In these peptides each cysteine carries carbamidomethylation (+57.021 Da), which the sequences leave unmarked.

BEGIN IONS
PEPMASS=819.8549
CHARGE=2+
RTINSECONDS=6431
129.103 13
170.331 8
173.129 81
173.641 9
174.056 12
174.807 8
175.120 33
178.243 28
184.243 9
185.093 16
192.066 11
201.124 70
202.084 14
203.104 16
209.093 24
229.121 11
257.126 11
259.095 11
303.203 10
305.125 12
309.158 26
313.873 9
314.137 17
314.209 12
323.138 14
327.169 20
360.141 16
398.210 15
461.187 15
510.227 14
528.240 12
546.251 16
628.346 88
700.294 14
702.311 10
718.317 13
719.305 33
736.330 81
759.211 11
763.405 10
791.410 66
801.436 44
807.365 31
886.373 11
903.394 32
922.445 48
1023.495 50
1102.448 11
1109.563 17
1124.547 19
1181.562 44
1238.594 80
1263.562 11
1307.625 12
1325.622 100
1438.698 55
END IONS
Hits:
- TTEEWANAPTQSNW[Trp->Kynurenin] - probable
PTMs: oxidation to kynurenine on W14
Chemical formula: C70H99N19O27
Precursor error: -0.3 ppm
Explained intensity: 27%
Protein: Small ribosomal subunit protein uS2 (rps-0, P46769)
Position in protein: 263-276
Species: Caenorhabditis elegans
Residues the ladder does not order: W5-A6, P9-S12
Matched peaks:
209.093	y1
323.138	y2
736.330	y6
807.365	y7
203.104	b2
461.187	b4
718.317	b6
903.394	b8
305.125	y2-H2O
719.305	y6-NH3
185.093	b2-H2O
314.137	b3-H2O
700.294	b6-H2O
886.373	b8-NH3
257.126	ANA internal
309.158	PTQ-H2O internal
327.169	PTQ internal
360.141	TEE internal

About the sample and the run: Taxon: Caenorhabditis elegans. The sample: material: whole body; genotype: wild type; treatment: Pseudomonas lurida MYb11; time: 12 h post L4 (young adult); medium: peptone-free medium plates. Enzyme used for proteolysis: trypsin. The instrument was Orbitrap Fusion Lumos, and the fragmentation method was HCD.